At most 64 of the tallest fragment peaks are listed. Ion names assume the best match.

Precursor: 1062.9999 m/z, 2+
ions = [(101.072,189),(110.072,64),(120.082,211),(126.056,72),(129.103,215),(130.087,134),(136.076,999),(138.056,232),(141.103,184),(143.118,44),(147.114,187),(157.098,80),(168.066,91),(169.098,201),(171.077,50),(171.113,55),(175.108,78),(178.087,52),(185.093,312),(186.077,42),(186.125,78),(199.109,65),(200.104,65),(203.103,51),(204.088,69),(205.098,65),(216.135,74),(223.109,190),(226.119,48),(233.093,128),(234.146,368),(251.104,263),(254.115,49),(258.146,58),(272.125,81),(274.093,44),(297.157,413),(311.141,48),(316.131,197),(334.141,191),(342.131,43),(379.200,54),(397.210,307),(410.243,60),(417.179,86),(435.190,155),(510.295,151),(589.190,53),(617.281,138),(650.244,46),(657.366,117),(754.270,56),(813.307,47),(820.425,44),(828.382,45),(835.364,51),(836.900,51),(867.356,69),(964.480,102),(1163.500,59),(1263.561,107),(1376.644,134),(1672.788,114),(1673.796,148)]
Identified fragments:
mz,ion
101.07,Imm-Q
120.08,Imm-F
129.10,y1-H2O
130.09,y1-NH3
136.08,Imm-Y
141.10,int PA-CO
147.11,y1
169.10,int PA
171.11,int TP-CO
175.11,int TT-CO
185.09,int TT-H2O
199.11,int TP
200.10,int AQ
203.10,int TT
216.14,y2-H2O
223.11,a2
233.09,b2-H2O
234.15,y2
251.10,b2
297.16,int PAQ
311.14,int YF
334.14,b3-H2O
379.20,y3-H2O
397.21,y3
410.24,int PAQL
435.19,b4-H2O
510.30,y4
657.37,y5
820.43,y6
828.38,y15-NH3^2
836.90,y15^2
964.48,y8
1263.56,y11
1376.64,y12
1672.79,y15
1673.80,y15+i
Top hit: YSTTPAQLN(-nh3)SDGSYFLYSK (prob. 65%)
Precursor neutral mass: 2123.985 Da

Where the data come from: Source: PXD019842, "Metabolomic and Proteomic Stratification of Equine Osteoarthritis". The sample comes from Equus caballus. Experimental condition: material: synovial fluid; extract: native (no depletion). Digested with trypsin. Recorded on Q Exactive.